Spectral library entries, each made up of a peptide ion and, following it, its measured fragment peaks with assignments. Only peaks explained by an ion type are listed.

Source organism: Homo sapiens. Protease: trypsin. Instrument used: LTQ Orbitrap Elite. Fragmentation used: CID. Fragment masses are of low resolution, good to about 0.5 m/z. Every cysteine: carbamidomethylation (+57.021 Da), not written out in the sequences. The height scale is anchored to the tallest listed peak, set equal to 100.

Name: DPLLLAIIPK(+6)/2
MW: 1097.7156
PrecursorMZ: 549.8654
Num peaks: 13
250.15 37 y2
326.27 30 b3
363.52 23 y3
439.21 61 b4
476.44 17 y4
541.16 19 parent-H2O 2+
623.61 11 b6
660.54 100 y6
736.59 30 b7
737.75 12 b7 isotope
773.81 27 y7
774.74 11 y7 isotope
849.82 32 b8
Posterior probability: 98%

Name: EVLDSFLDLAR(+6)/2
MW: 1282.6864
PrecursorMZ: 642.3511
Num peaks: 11
480.33 100 y4
526.31 81 b5-H2O
528.56 41 y9 2+
544.25 26 b5
593.46 81 y5
740.50 41 y6
827.63 49 y7
828.57 28 y7 isotope
942.66 61 y8
1055.72 56 y9
1056.77 31 y9 isotope
Posterior probability: 99%

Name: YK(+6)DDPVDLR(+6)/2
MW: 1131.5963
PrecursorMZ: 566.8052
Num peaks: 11
294.15 29 y2
528.24 14 b4
529.12 6 b4 isotope
557.95 100 parent-H2O 2+
605.38 28 y5
606.39 8 y5 isotope
720.44 10 y6
835.55 24 y7
836.48 12 y7 isotope
839.47 35 b7
840.46 14 b7 isotope
Posterior probability: 98%